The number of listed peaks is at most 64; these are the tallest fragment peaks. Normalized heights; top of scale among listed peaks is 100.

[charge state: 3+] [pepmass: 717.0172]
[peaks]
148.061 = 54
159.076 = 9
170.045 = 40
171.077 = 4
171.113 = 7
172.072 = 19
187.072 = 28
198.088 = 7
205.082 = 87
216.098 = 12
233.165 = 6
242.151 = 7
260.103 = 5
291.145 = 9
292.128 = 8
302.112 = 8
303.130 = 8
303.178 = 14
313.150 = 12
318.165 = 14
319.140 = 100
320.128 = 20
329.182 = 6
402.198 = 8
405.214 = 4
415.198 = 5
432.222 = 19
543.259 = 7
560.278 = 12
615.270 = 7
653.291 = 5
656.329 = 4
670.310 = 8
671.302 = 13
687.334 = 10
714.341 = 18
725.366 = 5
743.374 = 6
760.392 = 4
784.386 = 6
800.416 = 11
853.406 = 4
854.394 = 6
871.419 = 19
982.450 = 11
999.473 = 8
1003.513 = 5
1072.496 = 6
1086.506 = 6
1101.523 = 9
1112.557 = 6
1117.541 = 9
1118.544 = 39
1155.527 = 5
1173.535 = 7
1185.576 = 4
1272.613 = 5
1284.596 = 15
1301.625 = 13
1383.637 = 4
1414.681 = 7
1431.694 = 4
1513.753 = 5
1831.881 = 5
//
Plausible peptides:
* NGFIQSLKDDPSQSTNVLGE - secure
Elemental formula: C91H145N25O35 | Monoisotopic mass: 2148.0335 Da | Mass error: -1.7 ppm | Intensity explained: 62% | Backbone bonds with an ion: 10 of 19 | Protein: Immunoglobulin G-binding protein A (spa, P38507) | Termini: one end was not made by the enzyme
Annotation: 148.06 y1 | 171.11 internal LG | 172.07 b2 | 187.07 y2-H2O | 198.09 internal QS-H2O | 205.08 y2 | 216.10 internal QS | 242.15 internal IQ | 291.15 a3 | 302.11 b3-NH3 | 303.13 internal SQS | 313.15 internal PSQ | 318.17 y3 | 319.14 b3 | 329.18 internal IQS | 402.20 internal STNV | 415.20 b4-NH3 | 432.22 b4 | 543.26 b5-NH3 | 560.28 b5 | 615.27 internal PSQSTN | 743.37 b7-NH3 | 760.39 b7 | 1003.51 b9 | 1101.52 b10-NH3 | 1118.54 b10 | 1284.60 b12-H2O | 1831.88 b17

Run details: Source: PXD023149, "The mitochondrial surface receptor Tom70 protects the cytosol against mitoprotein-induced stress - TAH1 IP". The sample material stems from Saccharomyces cerevisiae. Recorded for this sample: material: cell lysate; extract: GFP-Trap immunoprecipitate. The protease used was trypsin. These spectra were measured on Q Exactive HF. Fragment m/z values are singly charged equivalents where a charge could be assigned, and as recorded otherwise.